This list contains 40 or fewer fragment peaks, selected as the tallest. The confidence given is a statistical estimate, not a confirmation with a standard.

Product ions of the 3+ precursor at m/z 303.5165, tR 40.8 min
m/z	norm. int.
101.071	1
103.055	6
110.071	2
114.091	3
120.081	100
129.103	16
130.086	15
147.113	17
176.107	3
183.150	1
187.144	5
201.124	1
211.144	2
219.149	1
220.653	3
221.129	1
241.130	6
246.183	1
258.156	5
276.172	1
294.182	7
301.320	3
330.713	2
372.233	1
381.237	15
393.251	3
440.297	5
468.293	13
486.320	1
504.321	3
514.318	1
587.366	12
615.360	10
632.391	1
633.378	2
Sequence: FTRPLFK
Certainty: 0.99
Alternative assignments: none in contention
PTMs: none
Monoisotopic mass: 907.5280 Da
Error: -0.3 ppm
Bonds covered: 5 of 6
Taxon: Mus musculus
Precursor neutral mass: 907.528 Da
Peak annotations: 120.081: imm F | 147.113: y1 | 129.103: y1-H2O | 381.237: y6^2+ | 130.086: y1-NH3 | 468.293: int. TRPL | 587.366: a5 | 615.360: b5 | 294.182: y2 | 258.156: int. TR | 504.321: y4 | 211.144: int. PL | 330.713: y5^2+ | 183.150: int. PL-CO | 514.318: int. RPLF | 221.129: a2 | 372.233: y6-H2O^2+ | 276.172: y2-H2O

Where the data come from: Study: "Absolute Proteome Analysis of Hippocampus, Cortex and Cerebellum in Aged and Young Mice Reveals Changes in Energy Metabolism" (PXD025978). Sample organism: Mus musculus. Recorded for this sample: strain: C57BL/10J; extract: SDS lysate, MED FASP LysC and trypsin digest. Proteins were subjected to digestion with trypsin. MS2 spectra: HCD, acquired on Q Exactive HF.